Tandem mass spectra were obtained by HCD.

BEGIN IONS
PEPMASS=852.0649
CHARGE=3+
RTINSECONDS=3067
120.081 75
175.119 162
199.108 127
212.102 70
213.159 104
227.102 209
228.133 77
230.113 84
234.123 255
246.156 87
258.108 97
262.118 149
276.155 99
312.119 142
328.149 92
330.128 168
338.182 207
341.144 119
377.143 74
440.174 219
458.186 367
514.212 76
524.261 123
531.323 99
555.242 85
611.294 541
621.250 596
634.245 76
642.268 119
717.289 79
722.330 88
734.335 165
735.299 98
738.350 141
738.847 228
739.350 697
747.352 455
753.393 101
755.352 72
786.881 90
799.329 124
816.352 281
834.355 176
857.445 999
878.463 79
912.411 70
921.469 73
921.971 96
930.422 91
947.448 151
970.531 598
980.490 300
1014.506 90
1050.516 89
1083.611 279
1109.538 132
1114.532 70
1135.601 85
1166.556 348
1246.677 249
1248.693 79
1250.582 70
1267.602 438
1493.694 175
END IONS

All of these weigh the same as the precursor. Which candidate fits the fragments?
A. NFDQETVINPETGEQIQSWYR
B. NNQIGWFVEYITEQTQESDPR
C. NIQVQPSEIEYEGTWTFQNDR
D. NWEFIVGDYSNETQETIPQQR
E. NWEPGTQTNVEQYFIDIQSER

It is A, NFDQETVINPETGEQIQSWYR.

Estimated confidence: 99%
Interpreted peaks:
739.35: y5
611.29: y4
747.35: y12(2+)
1267.60: y10
1166.56: y9
980.49: y7
816.35: b7-H2O
234.12: a2
738.85: y12-NH3(2+)
227.10: internal-PE
338.18: y2
834.36: b7
1493.69: y12
175.12: y1
947.45: b8
262.12: b2
738.35: y12-H2O(2+)
1109.54: y8
199.11: internal-PE-CO
524.26: y3
642.27: internal-PETGEQ
341.14: internal-NPE
213.16: internal-VI
735.30: b6
258.11: internal-QE
328.15: internal-PET
930.42: b8-NH3
722.33: y5-NH3
230.11: internal-QE-CO
717.29: b6-H2O
228.13: internal-IN
634.25: b5
514.21: internal-PETGE
120.08: Imm-F
377.14: b3
1250.58: y10-NH3
212.10: internal-NP